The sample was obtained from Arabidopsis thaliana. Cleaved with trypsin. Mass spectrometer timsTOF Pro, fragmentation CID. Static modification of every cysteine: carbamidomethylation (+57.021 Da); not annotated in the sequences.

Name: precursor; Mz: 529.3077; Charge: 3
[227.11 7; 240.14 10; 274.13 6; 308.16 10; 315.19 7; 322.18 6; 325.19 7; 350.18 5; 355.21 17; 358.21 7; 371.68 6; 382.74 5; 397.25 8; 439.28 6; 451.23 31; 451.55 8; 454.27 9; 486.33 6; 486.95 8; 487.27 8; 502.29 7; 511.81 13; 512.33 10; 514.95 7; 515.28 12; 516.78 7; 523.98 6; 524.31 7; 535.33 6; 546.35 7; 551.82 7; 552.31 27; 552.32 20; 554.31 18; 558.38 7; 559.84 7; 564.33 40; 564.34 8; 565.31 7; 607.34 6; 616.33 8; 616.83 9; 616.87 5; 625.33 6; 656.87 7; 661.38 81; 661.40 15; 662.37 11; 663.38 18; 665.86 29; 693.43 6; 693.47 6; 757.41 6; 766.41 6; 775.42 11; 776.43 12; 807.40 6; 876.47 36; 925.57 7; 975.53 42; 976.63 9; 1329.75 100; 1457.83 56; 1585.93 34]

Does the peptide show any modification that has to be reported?
No, there is none to report.

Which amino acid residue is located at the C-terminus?
That is arginine (R).

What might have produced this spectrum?
KKPEKVTNPLFER (0.99)

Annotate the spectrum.
451.23: y3
564.33: y4
661.38: y5
775.42: y6
876.47: y7
975.53: y8
552.31: y9(2+)
616.83: y10(2+)
1329.75: y11
1457.83: y12
925.57: b8
511.81: b9(2+)
322.18: y5-H2O(2+)
757.41: y6-H2O
656.87: y11-NH3(2+)
693.43: b6-NH3
397.25: b7-H2O(2+)
454.27: b8-H2O(2+)
559.84: b10-NH3(2+)
1585.93: parent
325.19: internal NPL

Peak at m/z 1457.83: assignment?
The peak at m/z 1457.83 is assigned to y12, which represents the last 12 residues (KPEKVTNPLFER), charge 1+.

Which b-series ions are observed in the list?
b8 and b9.

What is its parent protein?
Large ribosomal subunit protein eL8y (RPL7AB, Q9LZH9), residues 13 to 25 (other genes whose proteins hold it: 2).